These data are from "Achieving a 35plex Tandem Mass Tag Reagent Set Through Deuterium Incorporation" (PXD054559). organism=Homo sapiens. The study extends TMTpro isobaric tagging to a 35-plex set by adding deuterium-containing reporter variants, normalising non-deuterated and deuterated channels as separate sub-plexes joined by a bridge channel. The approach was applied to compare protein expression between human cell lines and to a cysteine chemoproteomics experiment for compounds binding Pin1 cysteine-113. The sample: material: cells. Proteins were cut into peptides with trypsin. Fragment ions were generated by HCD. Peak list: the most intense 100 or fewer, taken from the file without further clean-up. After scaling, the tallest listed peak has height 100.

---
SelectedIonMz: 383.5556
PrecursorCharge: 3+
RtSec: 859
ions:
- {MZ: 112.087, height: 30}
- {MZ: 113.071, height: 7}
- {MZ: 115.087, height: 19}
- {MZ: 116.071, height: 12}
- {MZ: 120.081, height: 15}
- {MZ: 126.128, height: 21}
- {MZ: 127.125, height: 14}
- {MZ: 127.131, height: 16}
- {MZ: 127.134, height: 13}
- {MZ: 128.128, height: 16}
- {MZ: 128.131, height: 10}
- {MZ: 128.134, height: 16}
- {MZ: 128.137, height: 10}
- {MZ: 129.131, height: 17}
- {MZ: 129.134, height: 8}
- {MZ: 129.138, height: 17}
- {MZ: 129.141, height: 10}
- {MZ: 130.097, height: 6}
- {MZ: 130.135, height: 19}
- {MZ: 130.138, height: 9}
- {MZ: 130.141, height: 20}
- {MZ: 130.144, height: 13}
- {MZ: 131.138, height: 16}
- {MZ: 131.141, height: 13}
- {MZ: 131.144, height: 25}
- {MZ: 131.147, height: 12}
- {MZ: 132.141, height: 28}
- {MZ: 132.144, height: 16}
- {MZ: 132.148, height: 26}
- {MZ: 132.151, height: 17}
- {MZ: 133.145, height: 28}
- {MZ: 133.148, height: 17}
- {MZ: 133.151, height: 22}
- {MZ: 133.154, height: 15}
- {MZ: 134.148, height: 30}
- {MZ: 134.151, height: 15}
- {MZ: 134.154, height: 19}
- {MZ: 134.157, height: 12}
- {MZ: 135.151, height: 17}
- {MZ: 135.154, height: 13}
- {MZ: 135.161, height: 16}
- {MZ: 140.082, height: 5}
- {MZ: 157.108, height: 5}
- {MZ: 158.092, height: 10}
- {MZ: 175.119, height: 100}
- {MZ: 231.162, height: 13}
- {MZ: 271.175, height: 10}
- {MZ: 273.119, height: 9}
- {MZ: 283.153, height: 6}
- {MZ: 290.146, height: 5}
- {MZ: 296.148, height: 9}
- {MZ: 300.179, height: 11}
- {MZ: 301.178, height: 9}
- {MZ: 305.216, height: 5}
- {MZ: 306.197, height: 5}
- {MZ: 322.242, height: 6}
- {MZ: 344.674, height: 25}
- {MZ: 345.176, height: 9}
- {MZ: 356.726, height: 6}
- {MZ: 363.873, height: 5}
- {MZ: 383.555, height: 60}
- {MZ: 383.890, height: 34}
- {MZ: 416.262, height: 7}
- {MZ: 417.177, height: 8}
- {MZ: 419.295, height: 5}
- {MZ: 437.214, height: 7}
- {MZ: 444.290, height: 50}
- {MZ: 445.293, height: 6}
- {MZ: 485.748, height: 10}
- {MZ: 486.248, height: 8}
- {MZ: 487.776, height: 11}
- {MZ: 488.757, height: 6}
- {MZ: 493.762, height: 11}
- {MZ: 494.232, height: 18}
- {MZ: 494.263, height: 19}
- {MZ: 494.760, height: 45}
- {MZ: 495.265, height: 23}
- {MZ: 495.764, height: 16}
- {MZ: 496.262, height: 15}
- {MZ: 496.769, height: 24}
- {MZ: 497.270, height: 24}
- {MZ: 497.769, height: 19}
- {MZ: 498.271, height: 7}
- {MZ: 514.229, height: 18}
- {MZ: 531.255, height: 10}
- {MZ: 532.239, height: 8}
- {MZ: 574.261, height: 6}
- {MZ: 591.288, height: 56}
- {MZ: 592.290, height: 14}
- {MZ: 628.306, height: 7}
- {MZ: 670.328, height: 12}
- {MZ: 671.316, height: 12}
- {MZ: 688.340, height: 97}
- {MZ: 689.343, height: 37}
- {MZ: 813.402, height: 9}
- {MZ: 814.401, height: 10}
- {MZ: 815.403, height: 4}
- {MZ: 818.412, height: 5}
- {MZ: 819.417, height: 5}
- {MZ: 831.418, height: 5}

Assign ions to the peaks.
175.119 -> y1 +R; 290.146 -> y2 +D; 437.214 -> y3 +F; 494.232 -> y4 +G; 591.288 -> y5 +P; 296.148 -> y5^2; 688.340 -> y6 +P; 344.674 -> y6^2; 231.162 -> b1^2 +[+304.2071]-R; 356.726 -> b4^2 +PPG; 487.776 -> b6^2 +FD; 157.108 -> y1-H2O; 158.092 -> y1-NH3; 273.119 -> y2-NH3; 574.261 -> y5-NH3; 670.328 -> y6-H2O; 671.316 -> y6-NH3; 271.175 -> b2-NH3^2; 383.555 -> p^3; 417.177 -> PGFD internal; 514.229 -> PPGFD internal; 112.087 -> Imm-R-NH3; 120.081 -> Imm-F; 305.216 -> intact tag; 126.128 -> tag reporter; 127.125 -> tag reporter; 127.131 -> tag reporter; 127.134 -> tag reporter; 128.128 -> tag reporter; 128.131 -> tag reporter; 128.134 -> tag reporter; 128.137 -> tag reporter; 129.131 -> tag reporter; 129.134 -> tag reporter; 129.138 -> tag reporter; 129.141 -> tag reporter; 130.135 -> tag reporter; 130.138 -> tag reporter; 130.141 -> tag reporter; 130.144 -> tag reporter; 131.138 -> tag reporter; 131.141 -> tag reporter; 131.144 -> tag reporter; 131.147 -> tag reporter; 132.141 -> tag reporter; 132.144 -> tag reporter; 132.148 -> tag reporter; 132.151 -> tag reporter; 133.145 -> tag reporter; 133.148 -> tag reporter; 133.151 -> tag reporter; 133.154 -> tag reporter; 134.148 -> tag reporter; 134.151 -> tag reporter; 134.154 -> tag reporter; 134.157 -> tag reporter; 135.151 -> tag reporter; 135.154 -> tag reporter; 135.161 -> tag reporter; 345.176 -> y6^2 13C; 383.890 -> p^3 13C; 592.290 -> y5 13C; 689.343 -> y6 13C

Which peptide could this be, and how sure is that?
[+304.2071]-RPPGFDR - almost certain

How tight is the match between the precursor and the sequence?
Theoretical m/z = 383.5547, thus error = +2.3 ppm.